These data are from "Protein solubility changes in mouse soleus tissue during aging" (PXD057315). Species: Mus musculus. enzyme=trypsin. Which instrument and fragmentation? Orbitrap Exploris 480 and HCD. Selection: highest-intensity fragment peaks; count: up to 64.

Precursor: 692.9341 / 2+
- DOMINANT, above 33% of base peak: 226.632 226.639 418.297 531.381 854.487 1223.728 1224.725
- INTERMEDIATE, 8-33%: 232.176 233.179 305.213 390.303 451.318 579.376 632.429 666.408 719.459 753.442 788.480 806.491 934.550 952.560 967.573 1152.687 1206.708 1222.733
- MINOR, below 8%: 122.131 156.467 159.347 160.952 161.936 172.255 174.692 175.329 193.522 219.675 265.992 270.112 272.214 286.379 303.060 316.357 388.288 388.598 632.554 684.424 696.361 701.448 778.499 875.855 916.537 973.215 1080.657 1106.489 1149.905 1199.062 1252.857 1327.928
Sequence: (tmtpro)-LLTSSQK(tmtpro) (99%)
Monoisotopic mass: 1383.8583 Da | Mass error: -3.3 ppm | Intensity explained: 42% | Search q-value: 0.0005 | Species: Mus musculus
Matched peaks:
305.213 → tag ion
390.303 → a1
418.297 → b1
451.318 → y1
531.381 → b2
579.376 → y2
632.429 → b3
666.408 → y3
684.424 → p-NH3++
701.448 → b4-H2O
719.459 → b4
753.442 → y4
778.499 → a5
788.480 → b5-H2O
806.491 → b5
854.487 → y5
916.537 → b6-H2O
934.550 → b6
967.573 → y6